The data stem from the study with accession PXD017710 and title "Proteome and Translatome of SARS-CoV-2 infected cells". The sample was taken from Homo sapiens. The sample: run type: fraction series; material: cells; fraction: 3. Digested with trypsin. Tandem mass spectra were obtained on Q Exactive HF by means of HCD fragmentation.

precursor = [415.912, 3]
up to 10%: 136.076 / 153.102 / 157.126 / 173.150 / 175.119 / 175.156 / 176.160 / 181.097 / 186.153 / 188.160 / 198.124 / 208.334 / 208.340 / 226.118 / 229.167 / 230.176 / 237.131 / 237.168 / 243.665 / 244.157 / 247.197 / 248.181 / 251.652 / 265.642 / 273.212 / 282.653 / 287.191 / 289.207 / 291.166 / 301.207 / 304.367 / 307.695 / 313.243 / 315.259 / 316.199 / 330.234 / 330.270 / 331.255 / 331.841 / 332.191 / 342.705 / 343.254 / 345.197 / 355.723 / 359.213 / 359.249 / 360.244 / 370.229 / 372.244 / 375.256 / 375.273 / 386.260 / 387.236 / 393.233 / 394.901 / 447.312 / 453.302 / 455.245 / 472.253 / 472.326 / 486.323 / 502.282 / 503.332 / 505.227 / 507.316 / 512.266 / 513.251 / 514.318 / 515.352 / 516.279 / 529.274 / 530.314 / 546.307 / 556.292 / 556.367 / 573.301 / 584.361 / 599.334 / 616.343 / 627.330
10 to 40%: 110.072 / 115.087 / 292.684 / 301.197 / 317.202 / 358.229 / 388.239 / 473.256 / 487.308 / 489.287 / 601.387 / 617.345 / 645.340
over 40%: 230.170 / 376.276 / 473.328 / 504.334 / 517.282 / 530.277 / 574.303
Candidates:
- [TMT6plex]-SAEGAPQK[TMT6plex] (confident)
Elemental formula: C48[13C]8H94N12[15N]2O17 | Calculated monoisotopic mass: 1244.7130 Da | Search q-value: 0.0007 | Taxon: Homo sapiens | Neutral mass: 1244.714 Da
Annotated peaks: 198.124: internal-PQ-CO | 226.118: internal-PQ | 230.170: intact tag | 244.157: y2-NH3^2+ | 289.207: a1 | 292.684: y3-NH3^2+ | 301.197: y3^2+ | 317.202: b1 | 359.249: y1-NH3 | 360.244: a2 | 370.229: b2-H2O | 376.276: y1 | 388.239: b2 | 486.323: y2-H2O | 487.308: y2-NH3 | 489.287: a3 | 504.334: y2 | 517.282: b3 | 546.307: a4 | 556.292: b4-H2O | 574.303: b4 | 584.361: y3-NH3 | 601.387: y3 | 617.345: a5 | 627.330: b5-H2O | 645.340: b5